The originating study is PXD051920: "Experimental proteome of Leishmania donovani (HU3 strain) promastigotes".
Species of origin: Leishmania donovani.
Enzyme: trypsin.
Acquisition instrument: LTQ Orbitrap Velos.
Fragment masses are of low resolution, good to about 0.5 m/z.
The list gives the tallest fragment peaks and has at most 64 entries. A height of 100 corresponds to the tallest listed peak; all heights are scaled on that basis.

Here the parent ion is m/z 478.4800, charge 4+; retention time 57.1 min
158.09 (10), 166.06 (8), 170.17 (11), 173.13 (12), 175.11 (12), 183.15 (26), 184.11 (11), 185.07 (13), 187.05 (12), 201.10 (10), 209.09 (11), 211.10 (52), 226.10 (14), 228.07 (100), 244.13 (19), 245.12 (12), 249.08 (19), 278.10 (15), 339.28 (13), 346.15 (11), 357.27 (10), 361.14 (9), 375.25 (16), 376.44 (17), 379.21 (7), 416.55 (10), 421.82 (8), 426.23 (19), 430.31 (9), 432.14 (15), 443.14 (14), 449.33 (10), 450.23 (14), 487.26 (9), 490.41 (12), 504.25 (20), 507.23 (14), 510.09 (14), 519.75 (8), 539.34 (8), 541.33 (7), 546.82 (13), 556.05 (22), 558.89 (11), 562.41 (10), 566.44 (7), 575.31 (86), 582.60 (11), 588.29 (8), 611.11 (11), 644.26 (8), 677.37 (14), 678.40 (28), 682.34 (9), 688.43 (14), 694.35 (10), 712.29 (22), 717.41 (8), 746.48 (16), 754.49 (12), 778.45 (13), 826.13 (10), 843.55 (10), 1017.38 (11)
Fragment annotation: y2 at 244.13 | y3 at 375.25 | y4 at 504.25 | y5 at 575.31 | y6 at 712.29 | y9 at 1017.38 | y10²⁺ at 558.89 | y14²⁺ at 778.45 | b2 at 228.07 | b4 at 443.14 | y2-H2O at 226.10 | b2-NH3 at 211.10 | b5-H2O at 539.34 | b6 or y6-H2O at 694.35
Candidate: LNQSNHTVSSMHAEMPK
Chance of being right: 0.99
Not ruled out: nothing close
Modifications: none | Precursor mass error: +7.0 ppm | Intensity explained: 39% | Bonds covered: 10 of 16 | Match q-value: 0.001 | Species: Leishmania donovani | Residues whose order the peaks leave open: L1-N2, N5-T7, S9-M11, P16-K17